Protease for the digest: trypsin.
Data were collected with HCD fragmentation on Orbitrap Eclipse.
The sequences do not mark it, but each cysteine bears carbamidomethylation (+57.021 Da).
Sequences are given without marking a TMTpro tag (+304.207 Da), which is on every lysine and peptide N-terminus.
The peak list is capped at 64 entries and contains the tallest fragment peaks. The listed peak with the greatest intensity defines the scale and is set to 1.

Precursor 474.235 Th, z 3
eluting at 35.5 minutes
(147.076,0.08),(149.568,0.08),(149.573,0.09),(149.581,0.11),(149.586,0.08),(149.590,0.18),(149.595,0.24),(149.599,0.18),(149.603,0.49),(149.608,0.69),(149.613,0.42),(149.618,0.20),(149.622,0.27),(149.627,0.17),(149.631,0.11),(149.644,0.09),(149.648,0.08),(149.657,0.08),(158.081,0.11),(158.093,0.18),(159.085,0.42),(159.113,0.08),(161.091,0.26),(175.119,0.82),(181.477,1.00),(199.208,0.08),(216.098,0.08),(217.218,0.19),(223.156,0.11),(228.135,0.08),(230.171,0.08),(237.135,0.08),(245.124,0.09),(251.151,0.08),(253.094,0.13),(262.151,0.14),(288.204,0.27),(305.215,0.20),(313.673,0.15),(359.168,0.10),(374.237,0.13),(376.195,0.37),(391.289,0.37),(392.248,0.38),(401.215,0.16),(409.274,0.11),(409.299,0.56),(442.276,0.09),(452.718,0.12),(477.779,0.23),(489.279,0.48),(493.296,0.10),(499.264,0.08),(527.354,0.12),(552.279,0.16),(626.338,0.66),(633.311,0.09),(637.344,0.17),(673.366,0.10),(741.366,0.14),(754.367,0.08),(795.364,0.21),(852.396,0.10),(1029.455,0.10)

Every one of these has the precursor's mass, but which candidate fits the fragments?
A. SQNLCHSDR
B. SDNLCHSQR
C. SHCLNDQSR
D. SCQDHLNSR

Candidate D. Matches among the b and y ions: 3 for A, 3 for B, 4 for C and 11 for D.

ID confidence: confident
Peak annotations: y1-NH3 158.093 | y1 175.119 | y2-NH3 245.124 | y2 262.151 | whole tag 305.215 | y5 2+ 313.673 | y3-NH3 359.168 | y3 376.195 | b1 392.248 | y4 489.279 | b2 552.279 | y5 626.338 | y6 741.366 | b4 795.364 | y7-NH3 852.396 | y8 1029.455